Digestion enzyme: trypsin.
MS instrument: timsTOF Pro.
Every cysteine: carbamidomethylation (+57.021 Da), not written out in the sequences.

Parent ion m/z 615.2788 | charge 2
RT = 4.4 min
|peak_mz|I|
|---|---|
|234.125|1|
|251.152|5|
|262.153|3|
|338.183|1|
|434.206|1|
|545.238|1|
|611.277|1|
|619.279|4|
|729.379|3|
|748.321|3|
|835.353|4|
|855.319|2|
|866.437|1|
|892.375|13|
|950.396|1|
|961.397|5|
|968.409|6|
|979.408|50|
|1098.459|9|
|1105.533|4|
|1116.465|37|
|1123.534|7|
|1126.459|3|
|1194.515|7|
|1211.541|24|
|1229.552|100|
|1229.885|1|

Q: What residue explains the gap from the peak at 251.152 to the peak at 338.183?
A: The gap comes to 87.031. The residue that fits is serine (S), residue mass 87.032.

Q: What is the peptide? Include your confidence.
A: LHSGSEGQGDSR (confident)

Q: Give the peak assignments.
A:
- 251.15: b2
- 262.15: y2
- 338.18: b3
- 545.24: y5-NH3
- 611.28: b6
- 619.28: y6
- 748.32: y7
- 835.35: y8
- 892.38: y9
- 950.40: b10-H2O
- 961.40: y10-H2O
- 968.41: b10
- 979.41: y10
- 1098.46: y11-H2O
- 1116.47: y11
- 1229.55: precursor

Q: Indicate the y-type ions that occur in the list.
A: y2, y6, y7, y8, y9, y10 and y11.

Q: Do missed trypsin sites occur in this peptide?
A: None were missed.

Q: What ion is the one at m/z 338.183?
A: At m/z 338.183: b3, corresponding to the first 3 residues (LHS), charge 1+.

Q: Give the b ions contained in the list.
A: b2, b3, b6 and b10.